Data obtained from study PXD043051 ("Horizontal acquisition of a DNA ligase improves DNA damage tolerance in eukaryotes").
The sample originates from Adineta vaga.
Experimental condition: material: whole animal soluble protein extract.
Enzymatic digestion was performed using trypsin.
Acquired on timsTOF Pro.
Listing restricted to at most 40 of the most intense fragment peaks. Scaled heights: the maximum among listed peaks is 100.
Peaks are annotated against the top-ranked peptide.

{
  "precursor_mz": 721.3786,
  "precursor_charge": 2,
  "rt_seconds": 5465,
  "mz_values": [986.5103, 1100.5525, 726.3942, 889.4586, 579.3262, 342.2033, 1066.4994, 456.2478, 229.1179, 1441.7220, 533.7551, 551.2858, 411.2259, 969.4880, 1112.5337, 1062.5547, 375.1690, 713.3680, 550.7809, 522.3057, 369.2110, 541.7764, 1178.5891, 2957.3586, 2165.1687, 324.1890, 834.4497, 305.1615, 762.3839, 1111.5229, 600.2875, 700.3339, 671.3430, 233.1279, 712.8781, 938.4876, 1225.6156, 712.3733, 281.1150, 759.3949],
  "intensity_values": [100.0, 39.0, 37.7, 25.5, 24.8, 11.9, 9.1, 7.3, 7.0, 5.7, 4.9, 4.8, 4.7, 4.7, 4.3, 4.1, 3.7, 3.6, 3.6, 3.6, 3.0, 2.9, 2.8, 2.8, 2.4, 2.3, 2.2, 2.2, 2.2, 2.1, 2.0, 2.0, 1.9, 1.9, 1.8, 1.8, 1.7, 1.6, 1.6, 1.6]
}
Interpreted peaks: 522.3057 -> y(4)+, 579.3262 -> y(5)+, 726.3942 -> y(6)+, 889.4586 -> y(7)+, 986.5103 -> y(8)+, 1100.5525 -> y(9)+, 550.7809 -> y(9)++, 229.1179 -> b(2)+, 342.2033 -> b(3)+, 456.2478 -> b(4)+, 305.1615 -> y(2)-NH3+, 969.4880 -> y(8)-NH3+, 541.7764 -> y(9)-H2O++, 324.1890 -> b(3)-H2O+, 712.3733 -> p-H2O++, 375.1690 -> internal NPY, 551.2858 -> y(9)++ M+1, 712.8781 -> p-H2O++ M+1
Best match: DLLNPYFGSIFR (0.99)
Modified residues: none; Chemical formula: C69H100N16O18; Calculated mass: 1440.7402 Da; Precursor error: +1.7 ppm; Intensity explained: 81%; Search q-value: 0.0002; Precursor neutral mass: 1440.743 Da; Order not shown by the fragments: D1-L2, S9-R12